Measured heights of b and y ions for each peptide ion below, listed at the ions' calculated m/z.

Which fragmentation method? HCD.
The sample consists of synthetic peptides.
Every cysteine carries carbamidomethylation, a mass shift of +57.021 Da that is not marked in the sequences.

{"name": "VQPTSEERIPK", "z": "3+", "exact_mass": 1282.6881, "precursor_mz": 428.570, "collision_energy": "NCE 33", "masses": [147.113,228.134,244.166,321.700,357.250,386.222,429.738,480.261,513.351,528.788,642.393,771.436,858.468,959.516], "heights": [28,40,55,2,2,2,16,20,14,54,33,22,100,88], "ann": ["y_1","b_2","y_2","y_5^2","y_3","y_6^2","y_7^2","y_8^2","y_4","y_9^2","y_5","y_6","y_7","y_8"]}

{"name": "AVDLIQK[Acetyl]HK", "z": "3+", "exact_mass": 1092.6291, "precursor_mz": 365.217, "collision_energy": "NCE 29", "masses": [147.113,171.113,284.172,286.140,291.672,348.214,404.756,454.277,462.269,511.803,582.336,640.366,695.420,808.504,923.531], "heights": [21,35,59,6,7,53,29,55,48,7,88,4,100,11,10], "ann": ["y_1","b_2","y_2","b_3","y_4^2","y_5^2","y_6^2","y_3","y_7^2","y_8^2","y_4","b_6","y_5","y_6","y_7"]}

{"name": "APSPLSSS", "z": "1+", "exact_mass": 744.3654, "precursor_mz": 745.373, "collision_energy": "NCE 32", "masses": [169.097,193.082,256.129,280.114,353.182,393.198,466.266,490.251,553.298,577.283,640.330,674.336], "heights": [14,2,15,6,11,3,20,100,8,13,6,13], "ann": ["b_2","y_2","b_3","y_3","b_4","y_4","b_5","y_5","b_6","y_6","b_7","y_7"]}

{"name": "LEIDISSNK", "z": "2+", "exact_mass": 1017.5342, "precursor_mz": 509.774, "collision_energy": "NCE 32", "masses": [147.113,243.134,261.156,348.188,435.220,471.245,548.304,663.331,776.415,905.457], "heights": [4,78,14,19,47,6,36,57,100,34], "ann": ["y_1","b_2","y_2","y_3","y_4","b_4","y_5","y_6","y_7","y_8"]}

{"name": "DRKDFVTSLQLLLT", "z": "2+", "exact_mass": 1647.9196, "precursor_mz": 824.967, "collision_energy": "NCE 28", "masses": [120.066,233.150,272.135,346.234,400.230,459.318,515.257,531.783,595.812,652.354,662.326,708.896,761.394,765.438,862.442,949.474,1062.558,1190.616,1303.700,1416.785], "heights": [6,12,3,2,2,2,6,7,39,100,4,88,15,40,9,3,9,12,14,9], "ann": ["y_1","y_2","b_2","y_3","b_3","y_4","b_4","b_9^2","b_10^2","b_11^2","b_5","b_12^2","b_6","b_13^2","b_7","b_8","b_9","b_10","b_11","b_12"]}

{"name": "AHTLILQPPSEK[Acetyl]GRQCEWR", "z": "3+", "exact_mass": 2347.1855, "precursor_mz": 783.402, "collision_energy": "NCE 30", "masses": [175.119,209.103,310.151,361.198,423.235,536.319,581.283,649.403,737.846,786.373,850.402,906.944,963.486,1020.028,1070.552], "heights": [7,75,22,24,19,18,7,7,5,100,26,80,49,60,88], "ann": ["y_1","b_2","b_3","y_2","b_4","b_5","y_8^2","b_6","y_11^2","y_12^2","y_13^2","y_14^2","y_15^2","y_16^2","y_17^2"]}

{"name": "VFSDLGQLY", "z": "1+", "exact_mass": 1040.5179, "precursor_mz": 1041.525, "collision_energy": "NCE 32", "masses": [182.081,247.144,295.165,334.176,423.224,449.203,562.287,619.309,747.367,860.451], "heights": [43,82,53,25,14,100,53,30,53,20], "ann": ["y_1","b_2","y_2","b_3","y_3","b_4","b_5","b_6","b_7","b_8"]}

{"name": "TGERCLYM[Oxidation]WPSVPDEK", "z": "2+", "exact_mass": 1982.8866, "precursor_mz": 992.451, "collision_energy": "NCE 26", "masses": [147.113,276.155,391.182,488.235,587.304,607.260,655.786,674.336,717.335,748.837,771.388,848.895,880.398,919.398,957.468,1027.434,1104.503,1213.513,1397.598,1496.666,1708.746], "heights": [4,35,1,100,6,2,2,2,4,1,31,4,7,4,10,12,2,20,5,46,6], "ann": ["y_1","y_2","y_3","y_4","y_5","b_9^2","b_10^2","y_6","b_6","b_12^2","y_7","y_13^2","b_7","b_15^2","y_8","b_8","y_9","b_9","b_11","b_12","b_14"]}

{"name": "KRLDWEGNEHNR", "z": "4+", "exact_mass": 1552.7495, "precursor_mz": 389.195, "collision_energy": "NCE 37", "masses": [175.119,213.614,278.135,289.162,335.157,363.668,398.287,426.221,513.314,555.263,669.306,699.394,726.328,855.370], "heights": [100,21,5,79,6,17,8,76,18,26,8,8,18,12], "ann": ["y_1","y_3^2","y_4^2","y_2","y_5^2","y_6^2","b_3","y_3","b_4","y_4","y_5","b_5","y_6","y_7"]}